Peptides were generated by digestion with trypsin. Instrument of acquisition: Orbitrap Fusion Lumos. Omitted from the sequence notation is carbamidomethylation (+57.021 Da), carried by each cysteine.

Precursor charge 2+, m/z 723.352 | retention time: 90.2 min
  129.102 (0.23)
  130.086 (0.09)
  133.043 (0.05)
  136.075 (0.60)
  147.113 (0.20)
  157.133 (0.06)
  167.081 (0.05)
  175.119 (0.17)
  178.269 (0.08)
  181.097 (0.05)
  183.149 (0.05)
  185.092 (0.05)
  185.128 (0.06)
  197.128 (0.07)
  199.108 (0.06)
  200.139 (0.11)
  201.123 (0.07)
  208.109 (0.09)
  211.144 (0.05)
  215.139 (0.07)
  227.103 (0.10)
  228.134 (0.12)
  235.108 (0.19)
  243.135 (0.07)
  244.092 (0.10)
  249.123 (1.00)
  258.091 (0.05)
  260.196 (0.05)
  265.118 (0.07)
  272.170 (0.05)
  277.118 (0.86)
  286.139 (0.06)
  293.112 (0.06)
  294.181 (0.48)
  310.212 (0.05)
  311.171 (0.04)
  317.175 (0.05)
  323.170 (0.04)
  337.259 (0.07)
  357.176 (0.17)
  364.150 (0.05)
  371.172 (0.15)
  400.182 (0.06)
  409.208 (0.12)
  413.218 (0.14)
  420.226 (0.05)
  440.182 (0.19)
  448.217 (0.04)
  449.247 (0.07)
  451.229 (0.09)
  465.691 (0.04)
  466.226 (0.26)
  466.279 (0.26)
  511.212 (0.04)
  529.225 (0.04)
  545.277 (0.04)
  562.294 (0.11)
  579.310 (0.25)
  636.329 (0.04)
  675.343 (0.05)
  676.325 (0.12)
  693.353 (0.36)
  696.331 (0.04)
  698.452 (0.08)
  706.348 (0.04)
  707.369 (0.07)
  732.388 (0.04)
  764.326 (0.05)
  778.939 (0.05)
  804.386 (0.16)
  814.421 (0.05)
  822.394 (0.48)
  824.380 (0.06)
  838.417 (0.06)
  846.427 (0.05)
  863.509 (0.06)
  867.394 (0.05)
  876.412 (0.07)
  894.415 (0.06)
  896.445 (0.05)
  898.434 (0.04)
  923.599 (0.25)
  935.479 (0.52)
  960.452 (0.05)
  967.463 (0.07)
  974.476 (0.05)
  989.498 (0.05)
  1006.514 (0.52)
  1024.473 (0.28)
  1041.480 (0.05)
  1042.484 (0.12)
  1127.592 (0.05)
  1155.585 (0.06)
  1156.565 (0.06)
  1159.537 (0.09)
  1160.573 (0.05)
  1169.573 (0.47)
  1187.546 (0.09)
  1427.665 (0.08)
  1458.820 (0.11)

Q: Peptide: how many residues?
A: 12 amino acid residues.

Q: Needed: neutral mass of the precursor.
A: 1444.689 Da, which is the difference m/z − 1.00728 multiplied by 2.

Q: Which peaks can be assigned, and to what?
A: 147.113 y1 +K, 294.181 y2 +F, 409.208 y3 +D, 466.226 y4 +G, 579.310 y5 +I, 693.353 y6 +N, 822.394 y7 +E, 935.479 y8 +L, 1006.514 y9 +A, 1169.573 y10 +Y, 277.118 b2 +FE, 440.182 b3 +Y, 511.212 b4 +A, 867.394 b7 +LEN, 129.102 y1-H2O, 130.086 y1-NH3, 448.217 y4-H2O, 562.294 y5-NH3, 675.343 y6-H2O, 676.325 y6-NH3, 804.386 y7-H2O, 989.498 y9-NH3, 249.123 a2, 157.133 int AL-CO, 185.128 int AL, 200.139 int NI-CO, 215.139 int LE-CO, 228.134 int NI, 235.108 int YA, 243.135 int LE, 244.092 int EN, 265.118 int EY-CO, 286.139 int IGD, 293.112 int EY, 357.176 int LEN, 364.150 int EYA, 400.182 int NIGD, 136.075 immonium Y

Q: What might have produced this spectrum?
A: FEYALENIGDFK
Est. probability: 99%
Other possibilities: none found

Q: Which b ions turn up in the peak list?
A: b2, b3, b4 and b7.

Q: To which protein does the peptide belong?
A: Cilia- and flagella-associated protein 44 (g.23961, A0A1B6FQT9, Cuerna arida), residues 1095 to 1106.

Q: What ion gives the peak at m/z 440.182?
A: m/z: 440.182 | Ion: b3 | Description: the first 3 residues (FEY), charge 1+

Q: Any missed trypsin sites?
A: No, none.